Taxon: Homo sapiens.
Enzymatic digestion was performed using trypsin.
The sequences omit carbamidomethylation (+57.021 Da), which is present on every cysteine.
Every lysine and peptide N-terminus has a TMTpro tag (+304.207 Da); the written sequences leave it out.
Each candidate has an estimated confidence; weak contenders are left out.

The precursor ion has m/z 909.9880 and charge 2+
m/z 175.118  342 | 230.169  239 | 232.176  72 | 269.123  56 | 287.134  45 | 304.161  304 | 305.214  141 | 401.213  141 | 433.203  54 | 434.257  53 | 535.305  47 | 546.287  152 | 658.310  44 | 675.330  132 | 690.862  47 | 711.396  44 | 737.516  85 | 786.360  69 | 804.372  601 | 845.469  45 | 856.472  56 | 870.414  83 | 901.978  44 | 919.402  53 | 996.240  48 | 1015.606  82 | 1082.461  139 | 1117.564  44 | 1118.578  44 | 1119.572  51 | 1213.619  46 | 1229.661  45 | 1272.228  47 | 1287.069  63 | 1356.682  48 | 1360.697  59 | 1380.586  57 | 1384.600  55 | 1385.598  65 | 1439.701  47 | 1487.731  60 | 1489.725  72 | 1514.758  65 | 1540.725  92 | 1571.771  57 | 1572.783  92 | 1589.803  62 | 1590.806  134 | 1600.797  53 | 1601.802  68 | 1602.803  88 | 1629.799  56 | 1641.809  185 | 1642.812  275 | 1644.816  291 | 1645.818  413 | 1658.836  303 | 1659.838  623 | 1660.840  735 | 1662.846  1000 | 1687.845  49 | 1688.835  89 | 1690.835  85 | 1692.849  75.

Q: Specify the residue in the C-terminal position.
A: R, that is, arginine.

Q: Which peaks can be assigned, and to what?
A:
ion	m/z
y6	804.372
y1	175.118
y2	304.161
y4	546.287
cleaved tag	305.214
y8	1082.461
y5	675.330
b1	737.516
b3	1015.606
y6-18	786.360
y3	433.203
y7	919.402
y2-17	287.134

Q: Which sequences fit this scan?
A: KYDEELEER, probability 99%

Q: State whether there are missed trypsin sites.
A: Yes, 1: after K1.